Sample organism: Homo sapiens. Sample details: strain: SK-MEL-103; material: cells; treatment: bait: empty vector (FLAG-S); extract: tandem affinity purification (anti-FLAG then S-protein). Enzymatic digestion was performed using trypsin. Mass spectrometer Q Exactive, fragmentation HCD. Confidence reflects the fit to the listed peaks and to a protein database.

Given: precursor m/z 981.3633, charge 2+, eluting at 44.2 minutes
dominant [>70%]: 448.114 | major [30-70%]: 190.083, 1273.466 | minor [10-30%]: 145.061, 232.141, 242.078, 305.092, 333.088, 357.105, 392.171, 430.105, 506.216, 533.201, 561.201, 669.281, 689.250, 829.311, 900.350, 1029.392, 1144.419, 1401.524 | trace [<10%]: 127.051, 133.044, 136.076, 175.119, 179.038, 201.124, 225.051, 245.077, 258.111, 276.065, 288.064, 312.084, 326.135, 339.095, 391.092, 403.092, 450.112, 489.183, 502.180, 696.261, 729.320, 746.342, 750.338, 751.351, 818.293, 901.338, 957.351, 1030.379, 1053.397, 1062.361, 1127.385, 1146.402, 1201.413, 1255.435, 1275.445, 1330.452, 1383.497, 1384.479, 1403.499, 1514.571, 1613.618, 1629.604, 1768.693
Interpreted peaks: 175.119 y1 +R, 232.141 y2 +G, 392.171 y3 +C(cam), 506.216 y4 +N, 669.281 y5 +Y, 829.311 y6 +C(cam), 900.350 y7 +A, 1029.392 y8 +E, 1144.419 y9 +D, 1273.466 y10 +E, 1401.524 y11 +Q, 333.088 b2 +(cam)-DC(cam), 448.114 b3 +D, 561.201 b4 +L, 689.250 b5 +Q, 818.293 b6 +E, 1062.361 b8 +DE, 489.183 y4-NH3, 1127.385 y9-NH3, 1255.435 y10-H2O, 1383.497 y11-H2O, 1384.479 y11-NH3, 430.105 b3-H2O, 145.061 a1, 305.092 a2, 533.201 a4, 245.077 int(ED), 258.111 int(QE), 276.065 int(C(cam)D), 502.180 int(QEDE), 133.044 imm C(cam), 136.076 imm Y
Top hit: (cam)-DC(cam)DLQEDEAC(cam)YNC(cam)GR - likely, 65%; or another sequence or form - long shot, 35%